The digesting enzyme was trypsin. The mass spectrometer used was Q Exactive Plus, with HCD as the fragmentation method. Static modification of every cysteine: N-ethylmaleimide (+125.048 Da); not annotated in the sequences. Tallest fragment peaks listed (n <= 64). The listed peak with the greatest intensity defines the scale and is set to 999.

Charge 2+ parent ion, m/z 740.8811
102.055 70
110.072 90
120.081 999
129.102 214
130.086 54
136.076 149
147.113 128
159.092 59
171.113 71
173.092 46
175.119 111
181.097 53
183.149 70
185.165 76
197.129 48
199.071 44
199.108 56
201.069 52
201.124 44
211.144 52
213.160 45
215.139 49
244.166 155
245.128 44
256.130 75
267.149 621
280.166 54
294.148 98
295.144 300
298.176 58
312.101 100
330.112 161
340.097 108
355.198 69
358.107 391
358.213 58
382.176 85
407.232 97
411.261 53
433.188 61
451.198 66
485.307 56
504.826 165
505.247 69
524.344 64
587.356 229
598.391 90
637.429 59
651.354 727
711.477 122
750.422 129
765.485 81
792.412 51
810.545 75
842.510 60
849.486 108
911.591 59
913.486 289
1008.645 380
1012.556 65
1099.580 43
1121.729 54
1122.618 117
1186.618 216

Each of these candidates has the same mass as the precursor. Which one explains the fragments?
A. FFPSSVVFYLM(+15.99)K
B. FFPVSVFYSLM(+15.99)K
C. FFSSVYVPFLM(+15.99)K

Best fit: C

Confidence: high
Fragment ions:
y(1)+: 147.113
y(2)+: 294.148
y(3)+: 407.232
y(5)+: 651.354
y(6)+: 750.422
y(7)+: 913.486
y(8)+: 1012.556
y(9)+: 1099.580
y(10)+: 1186.618
b(2)+: 295.144
b(3)+: 382.176
y(1)-H2O+: 129.102
y(1)-NH3+: 130.086
y(5)-CH4SO+: 587.356
y(7)-CH4SO+: 849.486
y(10)-CH4SO+: 1122.618
b(4)-H2O+: 451.198
a(2)+: 267.149
VP internal: 197.129
PF internal: 245.128
PFL internal: 358.213
PFLM(+15.99) internal: 505.247
imm(F): 120.081
imm(Y): 136.076